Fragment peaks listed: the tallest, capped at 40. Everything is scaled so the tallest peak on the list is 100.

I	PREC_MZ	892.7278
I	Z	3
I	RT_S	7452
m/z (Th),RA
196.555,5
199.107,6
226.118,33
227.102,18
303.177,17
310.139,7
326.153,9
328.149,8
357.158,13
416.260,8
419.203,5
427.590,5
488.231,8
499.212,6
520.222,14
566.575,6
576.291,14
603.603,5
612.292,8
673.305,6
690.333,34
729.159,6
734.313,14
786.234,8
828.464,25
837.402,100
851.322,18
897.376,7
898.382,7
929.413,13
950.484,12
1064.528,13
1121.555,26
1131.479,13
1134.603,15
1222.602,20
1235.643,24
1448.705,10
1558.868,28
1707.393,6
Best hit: VDYPQMYSEDPETGNIFNC[Carbamidomethyl]IQR
Match probability: 99%
PTMs: carbamidomethylation on C19 | Theoretical neutral mass: 2675.1632 Da | Precursor mass error: -0.6 ppm | Cleavages seen: 12 of 21 | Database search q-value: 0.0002 | Source protein: Glutathione S-transferase 3, mitochondrial (MGST3, A0A671W1S7) | Position in protein: 38-59 | Organism: Sparus aurata | Observed mass: 2675.162 Da
Annotated peaks:
y(2)	303.177
y(3)	416.260
y(4)	576.291
y(5)	690.333
y(6)	837.402
y(6)++	419.203
y(7)	950.484
y(8)	1064.528
y(9)	1121.555
y(10)	1222.602
y(12)	1448.705
b(6)	734.313
b(7)	897.376
y(5)-NH3	673.305
internal PE-CO	199.107
internal PQ	226.118
internal PE	227.102
internal PET-H2O	310.139
internal PET	328.149
internal PQM	357.158
internal PETGN	499.212
internal YPQM	520.222
b(7) isotope	898.382

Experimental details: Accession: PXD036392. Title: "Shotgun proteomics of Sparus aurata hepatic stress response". The sample is from Sparus aurata. Sample conditions: material: liver; trial: net handling; time: 45 days. The proteins underwent trypsin digestion. Spectra from Q Exactive.